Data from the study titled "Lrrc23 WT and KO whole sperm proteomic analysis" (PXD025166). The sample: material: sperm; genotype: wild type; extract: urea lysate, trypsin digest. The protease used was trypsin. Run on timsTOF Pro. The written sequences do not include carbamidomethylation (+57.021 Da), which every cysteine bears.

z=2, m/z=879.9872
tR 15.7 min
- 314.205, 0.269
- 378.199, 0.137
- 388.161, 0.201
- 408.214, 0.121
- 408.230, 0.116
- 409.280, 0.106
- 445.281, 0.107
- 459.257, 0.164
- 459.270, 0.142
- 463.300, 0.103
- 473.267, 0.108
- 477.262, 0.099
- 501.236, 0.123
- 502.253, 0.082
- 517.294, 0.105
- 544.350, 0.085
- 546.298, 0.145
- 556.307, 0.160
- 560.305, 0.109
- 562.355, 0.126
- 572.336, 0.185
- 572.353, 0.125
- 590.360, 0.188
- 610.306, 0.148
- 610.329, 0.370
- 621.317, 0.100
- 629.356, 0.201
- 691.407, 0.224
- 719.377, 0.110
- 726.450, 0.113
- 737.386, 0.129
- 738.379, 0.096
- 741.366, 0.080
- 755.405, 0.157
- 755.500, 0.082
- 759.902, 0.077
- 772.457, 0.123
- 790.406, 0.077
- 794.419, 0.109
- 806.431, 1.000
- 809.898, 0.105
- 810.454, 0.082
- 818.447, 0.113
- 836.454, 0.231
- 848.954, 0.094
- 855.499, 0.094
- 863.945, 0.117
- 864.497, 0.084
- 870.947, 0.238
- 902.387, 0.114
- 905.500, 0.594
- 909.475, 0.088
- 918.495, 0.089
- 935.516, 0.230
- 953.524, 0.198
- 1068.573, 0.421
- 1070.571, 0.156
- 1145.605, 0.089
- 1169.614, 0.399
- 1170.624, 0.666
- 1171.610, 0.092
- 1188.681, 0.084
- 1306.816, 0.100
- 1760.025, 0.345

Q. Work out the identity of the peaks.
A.
y3 +FKN 408.230
y5 +TT 610.329
y7 +PV 806.431
y8 +V 905.500
y9 +Y 1068.573
y10 +T 1169.614
b3 +LYT 378.199
b5 +LV 590.360
b6 +T 691.407
b8 +YV 953.524
b4-H2O 473.267
b5-H2O 572.336
b7-H2O 836.454
b8-H2O 935.516
a5 562.355
int(TLV) 314.205
int(YVPV) 459.257

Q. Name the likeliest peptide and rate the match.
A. LYTLVTYVPVTTFKN
Estimated probability: 0.99

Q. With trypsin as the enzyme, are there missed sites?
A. Number missed: 1, directly after K14.